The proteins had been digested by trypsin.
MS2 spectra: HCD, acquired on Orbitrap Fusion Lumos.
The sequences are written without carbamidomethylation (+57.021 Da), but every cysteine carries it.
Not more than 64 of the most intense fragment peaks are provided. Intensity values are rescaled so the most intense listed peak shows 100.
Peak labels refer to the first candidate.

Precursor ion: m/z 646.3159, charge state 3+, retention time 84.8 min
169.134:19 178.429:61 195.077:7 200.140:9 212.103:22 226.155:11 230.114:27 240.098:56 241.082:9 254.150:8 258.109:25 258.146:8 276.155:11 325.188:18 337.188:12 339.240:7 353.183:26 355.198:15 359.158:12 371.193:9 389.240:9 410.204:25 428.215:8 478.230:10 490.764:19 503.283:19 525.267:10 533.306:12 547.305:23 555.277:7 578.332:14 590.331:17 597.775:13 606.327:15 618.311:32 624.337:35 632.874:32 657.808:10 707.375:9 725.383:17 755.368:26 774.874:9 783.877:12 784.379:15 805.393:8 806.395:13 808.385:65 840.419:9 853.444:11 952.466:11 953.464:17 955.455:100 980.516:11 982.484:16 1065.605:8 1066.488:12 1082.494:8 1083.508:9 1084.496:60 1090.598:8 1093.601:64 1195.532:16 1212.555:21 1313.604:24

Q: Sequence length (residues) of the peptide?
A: 16 residues in total.

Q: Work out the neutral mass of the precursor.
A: 1935.926 Da, the result of (m/z minus 1.00728) times 3.

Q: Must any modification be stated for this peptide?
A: Yes, it carries oxidation to kynurenine on W11.

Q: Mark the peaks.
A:
955.455  y7
808.385  y6
1084.496  y8
240.098  b2-H2O
624.337  b6
618.311  y5
230.114  a2
353.183  b3-H2O
755.368  y12++
410.204  b4-H2O
258.109  b2
1313.604  y10
1212.555  y9
503.283  y4
725.383  b7
1195.532  y9-NH3
982.484  b9
784.379  y13++ 13C
355.198  GPVT internal
606.327  b6-H2O
597.775  y9-H2O++
359.158  TQE internal
783.877  y13++
1066.488  y8-H2O
276.155  y2
853.444  b8
525.267  b5
478.230  y7++
707.375  b7-H2O
371.193  b3
774.874  y13-H2O++
241.082  b2-NH3
840.419  y14++
389.240  y3
428.215  b4
254.150  GPV internal
258.146  y2-H2O
555.277  PVTQE internal

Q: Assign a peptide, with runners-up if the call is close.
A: EQLGPVTQEFW(kyn)DNLEK [probable]

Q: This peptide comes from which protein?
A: Apolipoprotein A-I (APOA1, P02647), residues 86 to 101; number of other genes with the same peptide: 1.